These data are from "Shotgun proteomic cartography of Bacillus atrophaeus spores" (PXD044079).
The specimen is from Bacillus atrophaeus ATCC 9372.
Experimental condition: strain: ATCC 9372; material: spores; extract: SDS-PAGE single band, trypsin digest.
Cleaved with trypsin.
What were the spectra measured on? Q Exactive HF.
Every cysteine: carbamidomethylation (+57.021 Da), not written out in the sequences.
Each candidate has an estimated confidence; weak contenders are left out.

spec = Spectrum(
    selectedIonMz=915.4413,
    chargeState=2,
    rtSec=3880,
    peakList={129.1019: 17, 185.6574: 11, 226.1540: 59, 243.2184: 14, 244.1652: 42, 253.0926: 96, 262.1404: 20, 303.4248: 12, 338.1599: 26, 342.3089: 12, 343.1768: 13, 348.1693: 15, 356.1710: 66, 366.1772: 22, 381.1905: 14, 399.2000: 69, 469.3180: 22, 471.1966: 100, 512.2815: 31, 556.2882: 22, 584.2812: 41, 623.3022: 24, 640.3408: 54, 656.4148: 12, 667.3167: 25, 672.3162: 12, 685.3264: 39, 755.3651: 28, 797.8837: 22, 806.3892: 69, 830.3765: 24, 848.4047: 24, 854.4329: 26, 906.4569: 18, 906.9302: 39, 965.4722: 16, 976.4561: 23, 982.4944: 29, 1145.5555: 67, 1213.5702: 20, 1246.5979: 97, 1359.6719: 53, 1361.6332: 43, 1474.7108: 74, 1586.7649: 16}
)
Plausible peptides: {"AFHDLTYQVDQLHDK": 0.99}
PTMs: none
Molecular formula: C82H120N22O26
Matched intensity: 77%
Cleavages seen: 12 of 14
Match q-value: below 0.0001
Protein: Spore membrane component (BATR1942_09340, A0ABM5LYI6)
Residues: 42-56
Species: Bacillus atrophaeus
Precursor neutral mass: 1828.868 Da
Order not shown by the fragments: A1-F2, D14-K15
Labelled peaks:
m/z 262.14: y2
m/z 399.20: y3
m/z 512.28: y4
m/z 640.34: y5
m/z 755.37: y6
m/z 854.43: y7
m/z 982.49: y8
m/z 1145.56: y9
m/z 1246.60: y10
m/z 1359.67: y11
m/z 1474.71: y12
m/z 806.39: y13 2+
m/z 356.17: b3
m/z 471.20: b4
m/z 584.28: b5
m/z 685.33: b6
m/z 976.46: b8
m/z 129.10: y1-H2O
m/z 381.19: y3-H2O
m/z 965.47: y8-NH3
m/z 797.88: y13-NH3 2+
m/z 338.16: b3-H2O
m/z 667.32: b6-H2O
m/z 830.38: b7-H2O
m/z 556.29: a5
m/z 906.93: precursor-NH3 2+
m/z 253.09: int(HD)
m/z 366.18: int(HDL)